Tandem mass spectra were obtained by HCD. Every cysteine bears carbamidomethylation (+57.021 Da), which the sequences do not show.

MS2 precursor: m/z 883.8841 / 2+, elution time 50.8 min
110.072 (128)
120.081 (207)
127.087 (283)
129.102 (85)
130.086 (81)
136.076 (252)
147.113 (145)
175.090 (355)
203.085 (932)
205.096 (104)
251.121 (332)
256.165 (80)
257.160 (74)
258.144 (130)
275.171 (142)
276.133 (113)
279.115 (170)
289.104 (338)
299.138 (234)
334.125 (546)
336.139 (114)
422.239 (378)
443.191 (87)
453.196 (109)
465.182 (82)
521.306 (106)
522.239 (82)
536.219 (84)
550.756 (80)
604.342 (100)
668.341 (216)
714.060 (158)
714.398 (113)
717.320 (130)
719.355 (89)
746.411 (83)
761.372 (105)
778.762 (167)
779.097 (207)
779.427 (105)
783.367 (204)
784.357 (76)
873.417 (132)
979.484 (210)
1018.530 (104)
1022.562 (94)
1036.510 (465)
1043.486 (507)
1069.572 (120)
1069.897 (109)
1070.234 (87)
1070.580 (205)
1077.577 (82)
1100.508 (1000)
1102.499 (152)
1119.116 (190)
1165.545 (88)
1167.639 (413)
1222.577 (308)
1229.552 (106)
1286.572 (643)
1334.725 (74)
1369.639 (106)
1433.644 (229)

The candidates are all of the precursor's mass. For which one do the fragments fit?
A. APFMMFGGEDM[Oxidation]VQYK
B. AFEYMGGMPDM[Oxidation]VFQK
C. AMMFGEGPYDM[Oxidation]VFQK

Candidate C, AMMFGEGPYDM[Oxidation]VFQK.

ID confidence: 99%
Ion assignments:
147.113: y1
275.171: y2
422.239: y3
521.306: y4
668.341: y5
783.367: y6
1043.486: y8
522.239: y8^2
1100.508: y9
550.756: y9^2
1229.552: y10
1286.572: y11
1433.644: y12
717.320: y12^2
203.085: b2
334.125: b3
129.102: y1-18
130.086: y1-17
257.160: y2-18
258.144: y2-17
604.342: y5-64
979.484: y8-64
1036.510: y9-64
1165.545: y10-64
1222.577: y11-64
1369.639: y12-64
175.090: a2
205.096: internal FG
251.121: internal MF-28
276.133: internal FQ
279.115: internal MF
336.139: internal MFG
465.182: internal MFGE
120.081: Imm-F
136.076: Imm-Y